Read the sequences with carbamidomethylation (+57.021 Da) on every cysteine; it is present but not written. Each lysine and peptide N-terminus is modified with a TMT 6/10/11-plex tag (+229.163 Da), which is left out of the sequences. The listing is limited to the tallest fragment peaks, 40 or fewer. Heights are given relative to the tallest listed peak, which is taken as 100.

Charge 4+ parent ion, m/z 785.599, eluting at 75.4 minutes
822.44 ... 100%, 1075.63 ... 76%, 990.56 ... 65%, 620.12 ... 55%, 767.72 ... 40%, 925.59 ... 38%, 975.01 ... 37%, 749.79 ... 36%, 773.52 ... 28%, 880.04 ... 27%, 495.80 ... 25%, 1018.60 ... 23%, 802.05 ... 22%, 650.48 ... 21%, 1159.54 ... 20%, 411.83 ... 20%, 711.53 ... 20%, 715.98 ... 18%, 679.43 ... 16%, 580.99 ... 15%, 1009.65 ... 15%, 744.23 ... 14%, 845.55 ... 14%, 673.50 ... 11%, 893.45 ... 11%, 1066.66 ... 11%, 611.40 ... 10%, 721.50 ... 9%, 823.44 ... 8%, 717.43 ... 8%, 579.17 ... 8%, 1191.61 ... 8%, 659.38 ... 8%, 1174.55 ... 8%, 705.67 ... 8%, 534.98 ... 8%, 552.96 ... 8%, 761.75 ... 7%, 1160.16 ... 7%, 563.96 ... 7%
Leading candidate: AYEHALQDCLGDSCVSNPAPTDSCSR
Confidence in the match: fairly confident, 90%
Formula: C124[13C]4H200N37[15N]O48S3 | Calculated monoisotopic mass: 3138.3644 Da | Matched intensity: 63% | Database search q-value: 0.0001 | Taxon: Homo sapiens | Order not fixed by the main ion series: A1-C9, G11-D12, P20-R26
Fragment assignments: 411.83 is y7(2+), 495.80 is y9(2+), 552.96 is y10(2+), 659.38 is b9(2+), 715.98 is b10(2+), 773.52 is a5, 802.05 is b12(2+), 822.44 is y7, 823.44 is y7 iso1, 845.55 is b13(2+), 893.45 is y8, 925.59 is b14(2+), 975.01 is b15(2+), 990.56 is y9, 1009.65 is b16-18(2+), 1018.60 is b16(2+), 1066.66 is b17-18(2+), 1075.63 is b17(2+), 1159.54 is b19(2+), 1174.55 is y11-17, 1191.61 is y11

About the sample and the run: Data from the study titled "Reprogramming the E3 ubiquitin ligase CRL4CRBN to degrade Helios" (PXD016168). Sample species: Homo sapiens. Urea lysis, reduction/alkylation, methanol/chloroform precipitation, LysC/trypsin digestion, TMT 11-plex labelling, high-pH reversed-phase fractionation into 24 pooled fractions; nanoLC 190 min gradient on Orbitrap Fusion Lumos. Conditions of this sample: run type: fraction series; strain: Jurkat; material: cells; health: T-cell acute lymphoblastic leukemia cell line; time: 4 hours; tmt channels: vehicle (DMSO) x3, ALV1 1 µM, ALV2 1 µM; fraction: 12. Enzyme used for proteolysis: trypsin. Fragment spectra were generated by CID and measured on Orbitrap Fusion Lumos. Low-resolution MS/MS; allow 0.5 m/z on fragment masses.